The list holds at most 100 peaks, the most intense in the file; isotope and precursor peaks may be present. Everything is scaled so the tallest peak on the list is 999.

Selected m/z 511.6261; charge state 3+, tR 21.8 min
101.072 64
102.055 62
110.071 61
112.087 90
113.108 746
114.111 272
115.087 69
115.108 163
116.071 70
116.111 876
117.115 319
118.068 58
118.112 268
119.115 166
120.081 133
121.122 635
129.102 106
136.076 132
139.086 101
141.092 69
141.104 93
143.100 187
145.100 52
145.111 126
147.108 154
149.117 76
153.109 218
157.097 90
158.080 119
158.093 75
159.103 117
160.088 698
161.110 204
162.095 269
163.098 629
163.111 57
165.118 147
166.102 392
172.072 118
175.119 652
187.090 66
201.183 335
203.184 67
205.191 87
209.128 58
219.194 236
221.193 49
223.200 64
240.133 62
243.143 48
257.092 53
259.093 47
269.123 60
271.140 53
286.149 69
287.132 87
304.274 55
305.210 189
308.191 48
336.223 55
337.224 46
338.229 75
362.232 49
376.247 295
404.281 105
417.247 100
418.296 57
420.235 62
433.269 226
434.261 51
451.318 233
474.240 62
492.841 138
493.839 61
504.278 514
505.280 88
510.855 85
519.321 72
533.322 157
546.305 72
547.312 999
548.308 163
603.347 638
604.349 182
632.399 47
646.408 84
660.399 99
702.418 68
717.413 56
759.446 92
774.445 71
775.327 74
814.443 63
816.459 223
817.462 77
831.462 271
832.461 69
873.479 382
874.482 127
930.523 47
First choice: (itraq8)-AGNLGGGVVSIER
Reliability: confident
Calculated mass: 1531.8625 Da
Precursor error: -3.9 ppm
Intensity explained: 56%
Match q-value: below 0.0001
Residues the ladder does not order: I11-E12
Peak labels:
immonium E	102.055
immonium R-NH3	112.087
reporter ion	113.108
reporter ion	114.111
reporter ion	115.108
reporter ion	116.111
reporter ion	117.115
reporter ion	118.112
reporter ion	119.115
reporter ion	121.122
y1-NH3	158.093
GGG internal	172.072
y1	175.119
y3++	209.128
GGGV internal	271.140
y2-H2O	286.149
y2-NH3	287.132
b1	376.247
y3	417.247
b2	433.269
y4	504.278
y4 13C	505.280
a3	519.321
b3	547.312
y5	603.347
y5 13C	604.349
a4	632.399
b4	660.399
y6	702.418
b5	717.413
y7	759.446
b6	774.445
b7-NH3	814.443
y8	816.459
y8 13C	817.462
b7	831.462
b7 13C	832.461
y9	873.479
y9 13C	874.482
b8	930.523

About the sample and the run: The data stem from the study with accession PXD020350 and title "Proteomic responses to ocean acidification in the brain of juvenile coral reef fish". Species of origin: Acanthochromis polyacanthus. Experimental condition: material: whole brain; time: juvenile, 5 weeks old; extract: protein, tryptic peptides, SCX fractionated; mixed channels: control and elevated CO2 (short-term, long-term, inter-generational) for sensitive and tolerant parental phenotypes. The proteins had been digested by trypsin. Instrument | Q Exactive HF.